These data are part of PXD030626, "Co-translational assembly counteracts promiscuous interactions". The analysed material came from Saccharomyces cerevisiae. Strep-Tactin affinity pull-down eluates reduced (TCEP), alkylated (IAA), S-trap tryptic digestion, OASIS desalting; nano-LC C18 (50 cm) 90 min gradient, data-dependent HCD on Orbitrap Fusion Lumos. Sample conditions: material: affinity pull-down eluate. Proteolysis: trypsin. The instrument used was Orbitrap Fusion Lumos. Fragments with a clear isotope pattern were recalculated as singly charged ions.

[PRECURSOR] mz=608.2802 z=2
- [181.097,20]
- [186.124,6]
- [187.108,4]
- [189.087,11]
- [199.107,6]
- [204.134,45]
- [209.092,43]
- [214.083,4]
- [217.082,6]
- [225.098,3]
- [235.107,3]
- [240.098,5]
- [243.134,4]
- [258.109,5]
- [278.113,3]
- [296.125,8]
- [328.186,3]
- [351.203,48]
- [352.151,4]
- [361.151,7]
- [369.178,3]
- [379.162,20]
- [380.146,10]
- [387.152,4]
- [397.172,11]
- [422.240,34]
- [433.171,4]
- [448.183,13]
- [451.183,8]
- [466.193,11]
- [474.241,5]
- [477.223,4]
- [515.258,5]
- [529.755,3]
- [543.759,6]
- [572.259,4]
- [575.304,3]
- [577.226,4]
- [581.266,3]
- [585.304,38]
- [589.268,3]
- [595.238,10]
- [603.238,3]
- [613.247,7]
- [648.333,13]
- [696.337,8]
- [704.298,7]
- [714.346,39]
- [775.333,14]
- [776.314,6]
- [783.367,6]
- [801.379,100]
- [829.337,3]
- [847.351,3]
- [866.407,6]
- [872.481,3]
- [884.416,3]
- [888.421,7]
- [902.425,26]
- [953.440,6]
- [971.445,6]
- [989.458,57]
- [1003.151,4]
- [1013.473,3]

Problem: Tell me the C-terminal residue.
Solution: Lysine (K)

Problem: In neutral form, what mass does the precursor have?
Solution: Using (m/z − 1.00728) × 2, the mass is 1214.546 Da.

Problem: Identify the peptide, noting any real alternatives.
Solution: EPSTSEYAFGK (99%)

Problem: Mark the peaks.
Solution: [(186.124, "y2-H2O+"), (187.108, "y2-NH3+"), (189.087, "int ST"), (199.107, "a2+"), (204.134, "y2+"), (209.092, "b2-H2O+"), (217.082, "int SE"), (235.107, "int YA"), (296.125, "b3-H2O+"), (351.203, "y3+"), (380.146, "int SEY"), (397.172, "b4-H2O+"), (422.240, "y4+"), (451.183, "int SEYA"), (543.759, "y10++"), (585.304, "y5+"), (613.247, "b6-H2O+"), (696.337, "y6-H2O+"), (714.346, "y6+"), (776.314, "b7-H2O+"), (783.367, "y7-H2O+"), (801.379, "y7+"), (847.351, "b8-H2O+"), (884.416, "y8-H2O+"), (902.425, "y8+"), (971.445, "y9-H2O+"), (989.458, "y9+")]

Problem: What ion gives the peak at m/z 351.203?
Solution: At m/z 351.203 the ion is y3+, which denotes the last 3 residues (FGK), charge 1+.

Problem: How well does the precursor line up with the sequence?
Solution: m/z (calc) = 608.2800; error = +0.3 ppm.

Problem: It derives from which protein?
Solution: Nucleoporin NUP159 (NUP159, P40477), residues 516 to 526.

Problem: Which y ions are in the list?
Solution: y2, y3, y4, y5, y6, y7, y8, y9 and y10.